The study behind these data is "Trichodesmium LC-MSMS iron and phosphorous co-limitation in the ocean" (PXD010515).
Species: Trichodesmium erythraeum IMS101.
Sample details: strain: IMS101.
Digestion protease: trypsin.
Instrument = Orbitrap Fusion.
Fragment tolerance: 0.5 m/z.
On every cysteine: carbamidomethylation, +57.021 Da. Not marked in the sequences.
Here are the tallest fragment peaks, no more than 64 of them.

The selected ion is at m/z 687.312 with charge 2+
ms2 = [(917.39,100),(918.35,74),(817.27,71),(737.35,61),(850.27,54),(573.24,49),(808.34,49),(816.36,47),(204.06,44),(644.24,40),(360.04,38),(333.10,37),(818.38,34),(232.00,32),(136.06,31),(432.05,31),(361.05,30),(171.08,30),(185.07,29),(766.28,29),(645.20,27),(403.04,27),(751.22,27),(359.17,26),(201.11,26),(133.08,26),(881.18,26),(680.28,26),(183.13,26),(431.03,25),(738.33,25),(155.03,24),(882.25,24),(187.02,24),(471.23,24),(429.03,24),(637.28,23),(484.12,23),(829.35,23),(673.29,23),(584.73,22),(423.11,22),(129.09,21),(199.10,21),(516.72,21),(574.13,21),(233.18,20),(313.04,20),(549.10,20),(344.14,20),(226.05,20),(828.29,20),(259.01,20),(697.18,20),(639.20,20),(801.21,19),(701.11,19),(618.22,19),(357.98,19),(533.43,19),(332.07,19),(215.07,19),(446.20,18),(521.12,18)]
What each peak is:
mz,ion
333.10,y3 +ADK
446.20,y4 +L
680.28,y6 +SF
737.35,y7 +G
808.34,y8 +A
232.00,b2 +CA
403.04,b4 +GN
637.28,b6 +YA
129.09,y1-H2O
549.10,b5-NH3
204.06,a2
136.06,imm. Y
738.33,y7 M+1
Candidate: CAGNYAGSFLADK [confident, 99%]
Mods: only the fixed ones
Elemental formula: C59H88N16O20S
Monoisotopic mass: 1372.6082 Da
Matched intensity: 22%
Bond coverage: 7 of 12
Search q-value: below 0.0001
Protein match: branched-chain-amino-acid transaminase (Tery_0889, Q117N4)
Protein positions: 197-209
Organism: Trichodesmium erythraeum
Order not shown by the fragments: C1-A2, G3-N4, S8-F9, A11-K13